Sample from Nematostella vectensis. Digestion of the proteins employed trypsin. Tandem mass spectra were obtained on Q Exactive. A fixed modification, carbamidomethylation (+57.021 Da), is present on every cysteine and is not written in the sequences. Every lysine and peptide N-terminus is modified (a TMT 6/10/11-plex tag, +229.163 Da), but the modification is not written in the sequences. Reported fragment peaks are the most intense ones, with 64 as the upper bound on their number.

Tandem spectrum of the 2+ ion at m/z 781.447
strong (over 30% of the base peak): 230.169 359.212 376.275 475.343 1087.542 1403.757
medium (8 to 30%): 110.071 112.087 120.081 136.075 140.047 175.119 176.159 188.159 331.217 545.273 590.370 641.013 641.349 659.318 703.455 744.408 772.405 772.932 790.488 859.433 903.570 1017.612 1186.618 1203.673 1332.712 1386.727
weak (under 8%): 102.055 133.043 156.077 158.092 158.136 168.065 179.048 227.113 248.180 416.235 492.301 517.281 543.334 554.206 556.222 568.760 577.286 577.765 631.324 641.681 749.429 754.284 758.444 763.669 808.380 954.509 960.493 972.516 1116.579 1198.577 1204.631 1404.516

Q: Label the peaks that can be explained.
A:
102.055: immonium E
230.169: tag ion
331.217: a1
359.212: b1
376.275: y1
416.235: b2
475.343: y2
517.281: a3
545.273: b3
590.370: y3
631.324: a4
659.318: b4
703.455: y4
744.408: a5
772.405: b5
772.932: precursor-17^2
790.488: y5
859.433: b6
903.570: y6
954.509: b7-18
972.516: b7
1017.612: y7
1087.542: b8
1186.618: b9
1203.673: y9

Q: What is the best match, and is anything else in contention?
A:
#1 EGENLSLDVK - 99%